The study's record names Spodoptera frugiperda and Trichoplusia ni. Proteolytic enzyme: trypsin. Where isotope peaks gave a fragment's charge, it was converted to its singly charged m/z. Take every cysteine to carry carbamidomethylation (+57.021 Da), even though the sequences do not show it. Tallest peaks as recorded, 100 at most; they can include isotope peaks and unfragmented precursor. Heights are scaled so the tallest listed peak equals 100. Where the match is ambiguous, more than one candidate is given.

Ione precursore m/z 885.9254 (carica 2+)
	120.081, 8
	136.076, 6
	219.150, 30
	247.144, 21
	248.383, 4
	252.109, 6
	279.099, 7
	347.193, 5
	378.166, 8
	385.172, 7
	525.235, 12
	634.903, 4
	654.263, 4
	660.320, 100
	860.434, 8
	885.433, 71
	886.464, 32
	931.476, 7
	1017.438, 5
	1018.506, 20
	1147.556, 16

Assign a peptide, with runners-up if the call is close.
FVYDVESATVPSEAEK
ID confidence: 99%

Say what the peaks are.
imm(F) 120.081
imm(Y) 136.076
a2 219.150
b2 247.144
internal YD 279.099
y3 347.193
internal VYD 378.166
internal PSEA 385.172
b4 525.235
y6 660.320
y8 860.434
y9 931.476
y10 1018.506
y11 1147.556

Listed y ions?
y3, y6, y8, y9, y10 and y11.